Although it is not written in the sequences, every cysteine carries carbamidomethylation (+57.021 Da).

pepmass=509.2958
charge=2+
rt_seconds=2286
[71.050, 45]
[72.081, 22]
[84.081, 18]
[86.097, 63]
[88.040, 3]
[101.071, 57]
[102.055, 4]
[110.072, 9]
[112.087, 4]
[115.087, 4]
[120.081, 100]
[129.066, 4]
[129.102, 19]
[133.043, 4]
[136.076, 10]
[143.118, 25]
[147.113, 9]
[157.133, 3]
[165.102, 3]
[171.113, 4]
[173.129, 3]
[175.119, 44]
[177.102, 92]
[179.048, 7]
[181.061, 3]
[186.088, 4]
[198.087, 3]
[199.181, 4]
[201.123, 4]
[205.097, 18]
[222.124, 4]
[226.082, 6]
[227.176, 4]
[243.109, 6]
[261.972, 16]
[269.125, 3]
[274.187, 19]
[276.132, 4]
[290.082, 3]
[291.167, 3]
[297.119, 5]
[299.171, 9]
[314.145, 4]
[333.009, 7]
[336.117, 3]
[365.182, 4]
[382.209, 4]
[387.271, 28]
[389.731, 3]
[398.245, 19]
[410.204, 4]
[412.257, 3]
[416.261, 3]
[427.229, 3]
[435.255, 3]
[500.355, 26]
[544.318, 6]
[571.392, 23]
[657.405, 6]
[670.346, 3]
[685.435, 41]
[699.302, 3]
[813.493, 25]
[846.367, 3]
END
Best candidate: GFQNALLVR
Match probability: 50%
Also possible: GFQNALIVR - 50%
Precursor neutral mass: 1016.577 Da
Labelled peaks (top candidate):
72.08	immonium V
86.10	immonium L/I
101.07	immonium Q
112.09	immonium R-NH3
120.08	immonium F
175.12	y1
177.10	a2
186.09	internal NA
199.18	internal LL-CO
205.10	b2
227.18	internal LL
243.11	internal QN
274.19	y2
276.13	internal FQ
299.17	internal NAL
314.15	internal QNA
387.27	y3
412.26	internal NALL
427.23	internal QNAL
500.36	y4
571.39	y5
685.44	y6
813.49	y7

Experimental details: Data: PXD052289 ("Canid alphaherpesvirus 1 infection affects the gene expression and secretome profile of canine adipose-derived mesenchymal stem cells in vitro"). organism=Canis lupus familiaris. Conditions of this sample: material: secretome (conditioned medium) of adipose-derived mesenchymal stem cells; medium: DMEM low glucose. The digestion used trypsin. Instrument used: Q Exactive Plus.